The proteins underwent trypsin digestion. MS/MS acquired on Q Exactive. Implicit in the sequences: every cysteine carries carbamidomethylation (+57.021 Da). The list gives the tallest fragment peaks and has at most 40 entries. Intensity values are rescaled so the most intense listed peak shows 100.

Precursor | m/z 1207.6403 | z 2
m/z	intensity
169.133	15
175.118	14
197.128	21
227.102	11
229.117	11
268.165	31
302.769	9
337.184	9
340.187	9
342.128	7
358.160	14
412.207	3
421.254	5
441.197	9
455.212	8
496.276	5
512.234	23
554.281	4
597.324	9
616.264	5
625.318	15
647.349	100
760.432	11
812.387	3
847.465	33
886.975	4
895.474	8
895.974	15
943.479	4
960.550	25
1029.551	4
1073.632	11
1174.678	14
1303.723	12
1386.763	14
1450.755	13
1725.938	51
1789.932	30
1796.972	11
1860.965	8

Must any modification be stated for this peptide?
Yes - oxidation on M10.

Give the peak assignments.
| m/z | ion |
|---|---|
| 169.133 | internal-PV-28 |
| 175.118 | y1 |
| 197.128 | internal-PV |
| 227.102 | internal-EP |
| 229.117 | b2 |
| 268.165 | internal-PVA |
| 340.187 | internal-PEI |
| 342.128 | internal-DEP |
| 358.160 | b3 |
| 421.254 | y3 |
| 441.197 | internal-DEPV |
| 455.212 | b4 |
| 554.281 | b5 |
| 597.324 | a6 |
| 616.264 | internal-PEIM[+15.9949]E |
| 625.318 | b6 |
| 647.349 | y5 |
| 760.432 | y6 |
| 847.465 | y7 |
| 895.474 | y15^2 |
| 895.974 | y15^2 M+1 |
| 960.550 | y8 |
| 1073.632 | y9 |
| 1174.678 | y10 |
| 1303.723 | y11 |
| 1386.763 | y12-64 |
| 1450.755 | y12 |
| 1725.938 | y15-64 |
| 1789.932 | y15 |
| 1796.972 | y16-64 |
| 1860.965 | y16 |

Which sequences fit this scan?
IDEPVAPEIM[+15.9949]ETLLSIPEFVR
Assignment confidence: good
Other contenders: none close

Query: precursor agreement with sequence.
Expected m/z 1207.6298; deviation +8.7 ppm.

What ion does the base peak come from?
The signal at m/z 647.349 corresponds to y5, namely the last 5 residues (PEFVR), charge 1+.

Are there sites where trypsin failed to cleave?
The peptide contains none.

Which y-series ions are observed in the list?
y1, y3, y5, y6, y7, y8, y9, y10, y11, y12, y15 and y16.